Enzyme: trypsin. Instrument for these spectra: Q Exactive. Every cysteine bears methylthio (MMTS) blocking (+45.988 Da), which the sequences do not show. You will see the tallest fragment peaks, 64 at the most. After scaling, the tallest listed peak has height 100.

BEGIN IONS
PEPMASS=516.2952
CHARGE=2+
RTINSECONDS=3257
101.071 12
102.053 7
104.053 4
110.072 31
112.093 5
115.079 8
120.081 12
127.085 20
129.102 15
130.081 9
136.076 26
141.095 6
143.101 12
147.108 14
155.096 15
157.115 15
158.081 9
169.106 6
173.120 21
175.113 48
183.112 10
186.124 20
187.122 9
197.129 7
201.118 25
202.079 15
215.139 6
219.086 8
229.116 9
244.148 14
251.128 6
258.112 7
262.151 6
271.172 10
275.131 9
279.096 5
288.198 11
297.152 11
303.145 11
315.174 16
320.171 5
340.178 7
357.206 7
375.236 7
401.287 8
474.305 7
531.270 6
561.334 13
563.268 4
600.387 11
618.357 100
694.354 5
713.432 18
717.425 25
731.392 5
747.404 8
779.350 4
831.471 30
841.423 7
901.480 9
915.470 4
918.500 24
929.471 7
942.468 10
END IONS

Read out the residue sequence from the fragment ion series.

Precursor at m/z 516.2952 and 2+, hence neutral mass 1030.576 Da.

y ions, from the C-terminus, starting at water plus a proton (19.018):
y2 262.151: +243.133 = tentatively D + K, or R + S, order unknown
y3 375.236: +113.085 = L/I
y4 474.305: +99.069 = V
y5 561.334: +87.029 = S
y6 618.357: +57.023 = G
y7 717.425: +99.068 = V
y8 831.471: +114.046 = N
y9 918.500: +87.029 = S
Delta mass, final y ion to intact peptide (MH+): 113.08 = L/I

Reading, N- to C-terminus: LSNVGSVL(243.133 Da) (unresolved stretches are given as masses). Leu and Ile weigh the same, so both are written L.

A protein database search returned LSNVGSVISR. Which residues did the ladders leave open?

- SR: calculated 243.133, observed 243.133
Whole peptide: calculated 1030.577 Da, measured 1030.576.

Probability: 99%
What each peak is: 183.112 b2-18, 262.151 y2, 375.236 y3, 474.305 y4, 561.334 y5, 618.357 y6, 717.425 y7, 831.471 y8, 901.480 y9-17, 918.500 y9